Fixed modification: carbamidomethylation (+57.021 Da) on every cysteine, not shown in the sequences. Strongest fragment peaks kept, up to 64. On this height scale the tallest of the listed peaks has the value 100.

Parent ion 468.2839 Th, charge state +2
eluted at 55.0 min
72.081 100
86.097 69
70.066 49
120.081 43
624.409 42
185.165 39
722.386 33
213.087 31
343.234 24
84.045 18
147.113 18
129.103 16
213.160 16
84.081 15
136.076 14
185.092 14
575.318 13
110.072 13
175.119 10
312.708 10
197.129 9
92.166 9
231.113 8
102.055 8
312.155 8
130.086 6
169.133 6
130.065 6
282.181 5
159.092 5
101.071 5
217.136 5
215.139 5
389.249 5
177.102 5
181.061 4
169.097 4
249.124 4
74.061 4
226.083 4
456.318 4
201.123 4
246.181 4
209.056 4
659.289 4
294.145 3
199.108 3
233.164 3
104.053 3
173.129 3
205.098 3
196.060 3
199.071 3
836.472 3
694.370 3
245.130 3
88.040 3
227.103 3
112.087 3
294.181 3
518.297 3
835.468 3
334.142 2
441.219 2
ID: DPVPALPVK
Match confidence: 99%
Alternative assignments: none
PTMs: none
Error: +4.8 ppm
Cleavages seen: 6 of 8
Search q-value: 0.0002
Species: Mus musculus
Precursor neutral mass: 934.553 Da
Residues whose order the peaks leave open: D1-P2, P4-A5
Ion assignments:
- 147.113: y1 +K
- 246.181: y2 +V
- 343.234: y3 +P
- 456.318: y4 +L
- 624.409: y6 +PA
- 312.708: y6++
- 213.087: b2 +DP
- 312.155: b3 +V
- 129.103: y1-H2O
- 130.086: y1-NH3
- 294.145: b3-H2O
- 575.318: b6-H2O
- 88.040: a1
- 185.092: a2
- 169.097: int. PA
- 169.133: int. PV-CO
- 197.129: int. PV
- 282.181: int. PAL
- 294.181: int. PVP
- 70.066: immonium P
- 72.081: immonium V
- 84.081: immonium K-NH3
- 86.097: immonium L/I

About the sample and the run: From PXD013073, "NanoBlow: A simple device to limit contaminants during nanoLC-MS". The sample comes from Mus musculus. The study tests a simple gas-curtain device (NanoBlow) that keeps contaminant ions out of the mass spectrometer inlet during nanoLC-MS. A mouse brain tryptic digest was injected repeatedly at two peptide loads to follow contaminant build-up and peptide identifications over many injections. Sample conditions: material: brain tryptic digest; dose: 100 ng peptide injected. Enzyme: trypsin. Recorded with HCD fragmentation (instrument: Q Exactive).